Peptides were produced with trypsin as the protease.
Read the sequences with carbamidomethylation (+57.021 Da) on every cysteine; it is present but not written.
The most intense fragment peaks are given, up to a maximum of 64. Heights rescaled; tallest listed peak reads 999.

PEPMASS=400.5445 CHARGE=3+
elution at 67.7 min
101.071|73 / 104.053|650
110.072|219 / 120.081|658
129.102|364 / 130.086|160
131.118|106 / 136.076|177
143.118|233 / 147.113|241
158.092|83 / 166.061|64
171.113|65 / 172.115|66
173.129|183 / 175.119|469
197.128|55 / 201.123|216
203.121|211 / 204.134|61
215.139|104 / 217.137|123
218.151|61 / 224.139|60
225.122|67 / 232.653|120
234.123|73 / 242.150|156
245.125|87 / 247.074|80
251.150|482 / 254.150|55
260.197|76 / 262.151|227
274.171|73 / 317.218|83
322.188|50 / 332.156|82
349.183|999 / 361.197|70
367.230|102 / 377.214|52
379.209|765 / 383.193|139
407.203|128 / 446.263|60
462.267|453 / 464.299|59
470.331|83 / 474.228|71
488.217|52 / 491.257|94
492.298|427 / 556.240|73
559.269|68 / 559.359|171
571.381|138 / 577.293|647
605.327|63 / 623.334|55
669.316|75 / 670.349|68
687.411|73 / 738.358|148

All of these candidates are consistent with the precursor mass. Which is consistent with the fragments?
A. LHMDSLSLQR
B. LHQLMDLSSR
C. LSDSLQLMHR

Best fit: B
Counting the matched b and y ions gives 2 for A, 10 for B and 2 for C.

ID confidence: firm, 99%
Labelled peaks:
| m/z | ion |
|---|---|
| 101.071 | imm(Q) |
| 104.053 | imm(M) |
| 110.072 | imm(H) |
| 158.092 | y(1)-17 |
| 173.129 | internal-LS-28 |
| 175.119 | y(1) |
| 201.123 | internal-LS |
| 242.150 | internal-QL |
| 245.125 | y(2)-17 |
| 247.074 | internal-MD |
| 251.150 | b(2) |
| 262.151 | y(2) |
| 332.156 | y(3)-17 |
| 349.183 | y(3) |
| 361.197 | b(3)-18 |
| 379.209 | b(3) |
| 462.267 | y(4) |
| 464.299 | a(4) |
| 488.217 | internal-QLMD |
| 492.298 | b(4) |
| 577.293 | y(5) |
| 605.327 | b(5)-18 |
| 623.334 | b(5) |
| 738.358 | b(6) |